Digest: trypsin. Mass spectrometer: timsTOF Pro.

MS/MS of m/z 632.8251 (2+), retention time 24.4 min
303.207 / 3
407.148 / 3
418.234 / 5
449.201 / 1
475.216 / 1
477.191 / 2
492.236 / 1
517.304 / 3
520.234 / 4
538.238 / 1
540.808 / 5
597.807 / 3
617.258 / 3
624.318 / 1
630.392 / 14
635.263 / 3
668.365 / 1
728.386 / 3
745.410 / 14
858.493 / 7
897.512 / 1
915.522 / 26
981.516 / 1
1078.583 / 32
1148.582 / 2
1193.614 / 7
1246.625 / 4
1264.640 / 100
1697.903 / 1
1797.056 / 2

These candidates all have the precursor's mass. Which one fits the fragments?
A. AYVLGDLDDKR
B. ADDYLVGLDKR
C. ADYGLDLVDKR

Option C.

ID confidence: 99%
Fragment matches:
| m/z | ion |
|---|---|
| 303.21 | y2+ |
| 407.15 | b4+ |
| 418.23 | y3+ |
| 449.20 | int DYGL |
| 517.30 | y4+ |
| 520.23 | b5+ |
| 617.26 | b6-H2O+ |
| 624.32 | precursor-NH3++ |
| 630.39 | y5+ |
| 635.26 | b6+ |
| 728.39 | y6-NH3+ |
| 745.41 | y6+ |
| 858.49 | y7+ |
| 897.51 | y8-H2O+ |
| 915.52 | y8+ |
| 1078.58 | y9+ |
| 1193.61 | y10+ |
| 1264.64 | precursor+ |